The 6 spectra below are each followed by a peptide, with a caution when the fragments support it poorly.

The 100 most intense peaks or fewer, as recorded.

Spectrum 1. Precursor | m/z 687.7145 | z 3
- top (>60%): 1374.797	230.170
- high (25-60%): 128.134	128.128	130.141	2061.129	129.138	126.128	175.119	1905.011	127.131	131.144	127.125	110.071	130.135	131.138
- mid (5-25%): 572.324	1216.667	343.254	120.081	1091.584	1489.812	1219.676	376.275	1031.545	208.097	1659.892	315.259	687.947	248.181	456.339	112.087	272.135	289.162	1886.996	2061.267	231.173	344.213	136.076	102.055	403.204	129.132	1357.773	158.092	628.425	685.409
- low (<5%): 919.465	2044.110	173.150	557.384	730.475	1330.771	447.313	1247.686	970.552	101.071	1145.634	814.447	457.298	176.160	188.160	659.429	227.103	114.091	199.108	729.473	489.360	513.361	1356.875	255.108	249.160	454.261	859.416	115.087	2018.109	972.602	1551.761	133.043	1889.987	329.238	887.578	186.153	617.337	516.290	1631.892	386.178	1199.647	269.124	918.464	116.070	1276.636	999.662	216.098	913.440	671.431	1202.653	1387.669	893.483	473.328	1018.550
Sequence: (tmt)-NLDIERPTYTNLNRL
Certainty: 90%
Modified residues: a TMT 6/10/11-plex tag on the N-terminus; Theoretical neutral mass: 2060.1217 Da; Share of listed intensity explained: 53%; Bonds covered: 8 of 14; Cleavage: one end was not made by the enzyme
Fragment matches: 102.055 immonium E, 112.087 immonium R-NH3, 114.091 y1-H2O, 126.128 reporter, 127.125 reporter, 127.131 reporter, 128.128 reporter, 128.134 reporter, 129.132 reporter, 129.138 reporter, 130.135 reporter, 130.141 reporter, 131.138 reporter, 131.144 reporter, 136.076 immonium Y, 230.170 whole tag, 231.173 whole tag M+1, 344.213 b1, 457.298 b2, 572.324 b3, 685.409 b4, 814.447 b5, 893.483 y7, 970.552 b6, 1091.584 y9, 1247.686 y10, 1489.812 y12, 1631.892 a12, 1659.892 b12, 2061.129 prec

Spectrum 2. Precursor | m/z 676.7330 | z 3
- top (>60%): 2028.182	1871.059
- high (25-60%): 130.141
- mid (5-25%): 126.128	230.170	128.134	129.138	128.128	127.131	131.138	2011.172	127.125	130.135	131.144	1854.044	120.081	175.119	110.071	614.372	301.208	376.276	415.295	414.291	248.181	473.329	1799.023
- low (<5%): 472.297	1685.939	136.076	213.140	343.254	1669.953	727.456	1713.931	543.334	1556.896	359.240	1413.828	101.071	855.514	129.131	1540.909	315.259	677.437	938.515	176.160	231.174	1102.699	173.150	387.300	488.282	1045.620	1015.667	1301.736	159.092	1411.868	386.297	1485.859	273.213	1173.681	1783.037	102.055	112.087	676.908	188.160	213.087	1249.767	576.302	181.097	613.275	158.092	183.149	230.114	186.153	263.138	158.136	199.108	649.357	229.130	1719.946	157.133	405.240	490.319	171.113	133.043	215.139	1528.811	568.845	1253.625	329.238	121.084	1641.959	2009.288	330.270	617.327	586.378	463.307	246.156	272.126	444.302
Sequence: (tmt)-LEAALQQAK(tmt)EELAR
Certainty: 99%
Modified residues: a TMT 6/10/11-plex tag on the N-terminus and a TMT 6/10/11-plex tag on K9; Theoretical neutral mass: 2027.1781 Da; Share of listed intensity explained: 64%; Bonds covered: 12 of 13; Cleavage: one end was not made by the enzyme
Fragment matches: 101.071 immonium Q, 102.055 immonium E, 112.087 immonium R-NH3, 126.128 reporter, 127.125 reporter, 127.131 reporter, 128.128 reporter, 128.134 reporter, 129.131 reporter, 129.138 reporter, 130.135 reporter, 130.141 reporter, 131.138 reporter, 131.144 reporter, 158.092 y1-NH3, 175.119 y1, 229.130 y2-NH3, 230.170 whole tag, 231.174 whole tag M+1, 246.156 y2, 315.259 a1, 343.254 b1, 359.240 y3, 444.302 a2, 472.297 b2, 488.282 y4, 543.334 b3, 586.378 a4, 614.372 b4, 617.327 y5, 727.456 b5, 855.514 b6, 1045.620 y7, 1173.681 y8, 1301.736 y9, 1411.868 b9, 1485.859 y11, 1540.909 b10, 1556.896 y12, 1641.959 a11, 1669.953 b11, 1685.939 y13, 1783.037 b12, 2028.182 prec

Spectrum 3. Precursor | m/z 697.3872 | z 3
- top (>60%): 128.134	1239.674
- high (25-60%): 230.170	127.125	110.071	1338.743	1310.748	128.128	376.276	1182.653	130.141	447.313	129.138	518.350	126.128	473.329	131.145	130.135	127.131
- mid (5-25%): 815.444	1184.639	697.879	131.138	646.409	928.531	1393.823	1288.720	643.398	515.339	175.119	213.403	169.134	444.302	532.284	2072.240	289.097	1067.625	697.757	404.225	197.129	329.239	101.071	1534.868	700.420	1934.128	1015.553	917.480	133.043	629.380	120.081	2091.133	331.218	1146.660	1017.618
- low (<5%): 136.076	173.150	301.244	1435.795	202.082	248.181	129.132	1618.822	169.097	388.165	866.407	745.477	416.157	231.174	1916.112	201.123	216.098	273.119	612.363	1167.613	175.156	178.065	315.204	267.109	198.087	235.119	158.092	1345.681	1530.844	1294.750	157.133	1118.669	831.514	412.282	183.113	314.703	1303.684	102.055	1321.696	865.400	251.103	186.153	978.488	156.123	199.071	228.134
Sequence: (tmt)-TIAQGN(deam)LSNTDVQAAK(tmt)
Certainty: 99%
Modified residues: a TMT 6/10/11-plex tag on the N-terminus, deamidation on N6 and a TMT 6/10/11-plex tag on K16; Theoretical neutral mass: 2089.1421 Da; Share of listed intensity explained: 52%; Bonds covered: 12 of 15
Fragment matches: 101.071 immonium Q, 126.128 reporter, 127.125 reporter, 127.131 reporter, 128.128 reporter, 128.134 reporter, 129.132 reporter, 129.138 reporter, 130.135 reporter, 130.141 reporter, 131.138 reporter, 131.145 reporter, 230.170 whole tag, 231.174 whole tag M+1, 331.218 b1, 376.276 y1, 444.302 b2, 447.313 y2, 515.339 b3, 518.350 y3, 629.380 y4-NH3, 643.398 b4, 646.409 y4, 700.420 b5, 745.477 y5, 815.444 b6, 928.531 b7, 1345.681 b11

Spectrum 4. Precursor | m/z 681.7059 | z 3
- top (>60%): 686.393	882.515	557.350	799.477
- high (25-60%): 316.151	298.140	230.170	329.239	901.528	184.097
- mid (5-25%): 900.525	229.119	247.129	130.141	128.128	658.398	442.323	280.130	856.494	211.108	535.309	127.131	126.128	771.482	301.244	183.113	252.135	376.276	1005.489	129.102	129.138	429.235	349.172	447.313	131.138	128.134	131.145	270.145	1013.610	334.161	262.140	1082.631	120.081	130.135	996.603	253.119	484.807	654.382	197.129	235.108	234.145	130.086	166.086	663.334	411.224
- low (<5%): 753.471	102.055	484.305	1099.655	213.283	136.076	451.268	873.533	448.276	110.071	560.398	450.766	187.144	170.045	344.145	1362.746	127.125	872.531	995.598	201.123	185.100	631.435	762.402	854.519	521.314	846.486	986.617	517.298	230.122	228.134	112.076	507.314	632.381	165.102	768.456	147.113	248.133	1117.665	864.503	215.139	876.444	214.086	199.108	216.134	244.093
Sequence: (tmt)-TSMNVNEIFM(ox)AIAK(tmt)
Certainty: 80%
Fragment matches: 102.055 immonium E, 120.081 immonium F, 126.128 reporter, 127.125 reporter, 127.131 reporter, 128.128 reporter, 128.134 reporter, 129.138 reporter, 130.135 reporter, 130.141 reporter, 131.138 reporter, 131.145 reporter, 230.170 whole tag, 376.276 y1, 447.313 y2, 560.398 y3, 631.435 y4, 663.334 b4, 762.402 b5, 876.444 b6, 1005.489 b7

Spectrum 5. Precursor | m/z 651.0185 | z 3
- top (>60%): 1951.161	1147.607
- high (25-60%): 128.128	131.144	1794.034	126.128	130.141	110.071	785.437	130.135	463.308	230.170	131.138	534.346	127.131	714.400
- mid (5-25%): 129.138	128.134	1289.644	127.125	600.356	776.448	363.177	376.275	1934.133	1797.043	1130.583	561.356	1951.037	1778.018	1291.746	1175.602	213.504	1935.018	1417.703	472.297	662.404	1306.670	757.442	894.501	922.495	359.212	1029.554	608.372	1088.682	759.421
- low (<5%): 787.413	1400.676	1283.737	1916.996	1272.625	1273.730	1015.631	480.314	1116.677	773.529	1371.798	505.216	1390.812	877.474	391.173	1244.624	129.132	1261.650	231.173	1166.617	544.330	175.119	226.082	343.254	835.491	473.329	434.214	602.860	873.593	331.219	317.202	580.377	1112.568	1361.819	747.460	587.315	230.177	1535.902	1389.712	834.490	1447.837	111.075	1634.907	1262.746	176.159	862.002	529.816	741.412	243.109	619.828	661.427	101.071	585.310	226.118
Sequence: (tmt)-ELQNAHN(-nh3)GVNQASK(tmt)
Certainty: 70%
Fragment matches: 101.071 immonium Q, 110.071 immonium H, 111.075 immonium H M+1, 126.128 reporter, 127.125 reporter, 127.131 reporter, 128.128 reporter, 128.134 reporter, 129.132 reporter, 129.138 reporter, 130.135 reporter, 130.141 reporter, 131.138 reporter, 131.144 reporter, 230.170 whole tag, 231.173 whole tag M+1, 331.219 a1, 359.212 b1, 376.275 y1, 391.173 int HN(-nh3)GV, 463.308 y2, 472.297 b2, 534.346 y3, 600.356 b3, 662.404 y4, 714.400 b4, 757.442 a5, 759.421 y5-NH3, 776.448 y5, 785.437 b5, 894.501 a6, 922.495 b6, 1029.554 y8, 1147.607 a9, 1166.617 y9, 1175.602 b9, 1261.650 a10, 1272.625 b10-NH3, 1289.644 b10, 1389.712 a11, 1400.676 b11-NH3, 1417.703 b11, 1951.037 prec

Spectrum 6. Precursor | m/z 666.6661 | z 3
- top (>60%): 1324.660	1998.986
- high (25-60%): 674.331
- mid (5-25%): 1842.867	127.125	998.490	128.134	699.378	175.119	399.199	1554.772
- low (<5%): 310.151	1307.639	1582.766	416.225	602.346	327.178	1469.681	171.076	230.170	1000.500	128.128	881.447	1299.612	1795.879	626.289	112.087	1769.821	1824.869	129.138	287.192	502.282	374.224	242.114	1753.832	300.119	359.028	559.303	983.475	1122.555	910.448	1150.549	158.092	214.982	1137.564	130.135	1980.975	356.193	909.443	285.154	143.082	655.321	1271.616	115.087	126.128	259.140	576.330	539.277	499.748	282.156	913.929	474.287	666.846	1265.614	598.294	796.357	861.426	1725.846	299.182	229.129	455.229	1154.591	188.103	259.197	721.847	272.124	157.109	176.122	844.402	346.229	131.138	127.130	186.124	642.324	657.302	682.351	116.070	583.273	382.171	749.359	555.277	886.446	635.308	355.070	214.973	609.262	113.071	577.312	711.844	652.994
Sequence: (tmt)-GSQGDP(ox)GRP(ox)GEP(ox)GLP(ox)GAR
Certainty: 75%
Fragment matches: 112.087 immonium R-NH3, 126.128 reporter, 127.125 reporter, 127.130 reporter, 128.128 reporter, 128.134 reporter, 129.138 reporter, 130.135 reporter, 131.138 reporter, 143.082 int P(ox)G-CO, 157.109 y1-H2O, 158.092 y1-NH3, 171.076 int P(ox)G, 175.119 y1, 176.122 y1 M+1, 229.129 y2-NH3, 230.170 whole tag, 242.114 int P(ox)GA, 259.197 a1, 285.154 y6-NH3(2+), 287.192 b1, 300.119 int P(ox)GE, 327.178 int P(ox)GR, 346.229 a2, 374.224 b2, 399.199 y4-NH3, 416.225 y4, 474.287 a3, 499.748 y10(2+), 502.282 b3, 559.303 b4, 583.273 int P(ox)GEP(ox)GL, 626.289 int P(ox)GRP(ox)GE, 657.302 b5-NH3, 674.331 b5, 682.351 y7-NH3, 699.378 y7, 844.402 b7, 983.475 b8-NH3, 998.490 y10, 1000.500 b8, 1137.564 y11-NH3, 1154.591 y11, 1271.616 a11, 1299.612 b11, 1307.639 y13-NH3, 1324.660 y13, 1469.681 b13, 1554.772 a14, 1582.766 b14

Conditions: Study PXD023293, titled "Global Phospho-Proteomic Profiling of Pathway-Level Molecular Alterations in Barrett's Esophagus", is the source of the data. The sample was prepared from Homo sapiens. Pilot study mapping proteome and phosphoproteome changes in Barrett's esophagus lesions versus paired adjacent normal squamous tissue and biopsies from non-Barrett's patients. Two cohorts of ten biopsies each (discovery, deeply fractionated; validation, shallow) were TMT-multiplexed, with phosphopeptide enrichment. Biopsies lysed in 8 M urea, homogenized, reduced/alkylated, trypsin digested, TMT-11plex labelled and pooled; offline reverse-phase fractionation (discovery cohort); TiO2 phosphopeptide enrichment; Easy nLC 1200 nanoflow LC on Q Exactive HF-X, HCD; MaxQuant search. The digesting enzyme was trypsin. Instrument = Q Exactive HF-X. Fragment peaks have been charge-reduced to 1+ wherever their charge could be determined.